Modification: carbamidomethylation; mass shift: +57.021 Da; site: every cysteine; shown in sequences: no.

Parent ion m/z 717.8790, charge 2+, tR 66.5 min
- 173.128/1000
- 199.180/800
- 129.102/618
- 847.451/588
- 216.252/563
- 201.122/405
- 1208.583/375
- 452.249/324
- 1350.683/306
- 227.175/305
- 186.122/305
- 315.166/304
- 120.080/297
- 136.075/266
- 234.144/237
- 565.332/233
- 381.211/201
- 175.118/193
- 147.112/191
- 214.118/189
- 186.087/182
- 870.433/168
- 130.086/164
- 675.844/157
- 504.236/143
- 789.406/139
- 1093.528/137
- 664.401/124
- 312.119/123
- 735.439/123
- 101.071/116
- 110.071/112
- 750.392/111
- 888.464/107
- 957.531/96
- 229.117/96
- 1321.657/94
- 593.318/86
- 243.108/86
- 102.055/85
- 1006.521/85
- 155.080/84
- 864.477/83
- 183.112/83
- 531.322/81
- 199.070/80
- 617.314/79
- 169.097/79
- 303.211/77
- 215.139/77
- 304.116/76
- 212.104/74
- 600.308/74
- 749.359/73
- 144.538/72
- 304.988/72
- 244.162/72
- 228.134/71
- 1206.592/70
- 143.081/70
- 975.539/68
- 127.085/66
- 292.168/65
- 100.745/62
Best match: ILDNDEAVIGFTK (0.99)
PTMs: none | Calculated monoisotopic mass: 1433.7402 Da | Explained intensity: 37% | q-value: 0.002 | Peptide ends: one end was not made by the enzyme | Stretches of unproven order: D3-D5, G10-T12
What each peak is:
ion	m/z
imm(E)	102.055
imm(F)	120.080
y1-H2O	129.102
y1-NH3	130.086
y1	147.112
a2	199.180
b2	227.175
y4	452.249
y5	565.332
y6	664.401
y7	735.439
y8-NH3	847.451
y8	864.477
y11	1208.583
y12	1321.657

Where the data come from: Enzyme used for proteolysis: trypsin. The peptide ions were fragmented by HCD; the mass spectrometer was Q Exactive HF-X.